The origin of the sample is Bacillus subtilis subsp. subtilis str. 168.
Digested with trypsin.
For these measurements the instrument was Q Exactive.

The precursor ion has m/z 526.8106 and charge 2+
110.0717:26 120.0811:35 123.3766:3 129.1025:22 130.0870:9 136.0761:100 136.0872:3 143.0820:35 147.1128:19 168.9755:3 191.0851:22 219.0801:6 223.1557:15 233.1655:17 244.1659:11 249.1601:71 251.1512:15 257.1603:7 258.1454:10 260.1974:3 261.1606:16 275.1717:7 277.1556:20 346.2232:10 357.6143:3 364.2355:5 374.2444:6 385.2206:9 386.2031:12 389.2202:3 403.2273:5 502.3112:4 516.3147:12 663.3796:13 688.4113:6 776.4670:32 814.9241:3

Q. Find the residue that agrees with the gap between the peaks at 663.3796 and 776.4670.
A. gap=113.0874; residue=leucine or isoleucine (L/I); residue mass=113.0841

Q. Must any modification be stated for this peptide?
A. No, nothing to report.

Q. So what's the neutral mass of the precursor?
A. 1051.607 Da, from (m/z − 1.00728) × 2.

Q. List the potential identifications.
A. YILFLQQK
Certainty: 0.99

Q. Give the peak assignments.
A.
ion	m/z
y1	147.1128
y2	275.1717
y3	403.2273
y4	516.3147
y5	663.3796
y6	776.4670
b2	277.1556
y1-H2O	129.1025
y1-NH3	130.0870
y2-H2O	257.1603
y2-NH3	258.1454
y3-H2O	385.2206
y3-NH3	386.2031
a2	249.1601
internal-LF-CO	233.1655
internal-LF	261.1606
internal-ILF	374.2444
internal-FLQ	389.2202
imm. F	120.0811
imm. Y	136.0761

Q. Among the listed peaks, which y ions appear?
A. y1, y2, y3, y4, y5 and y6.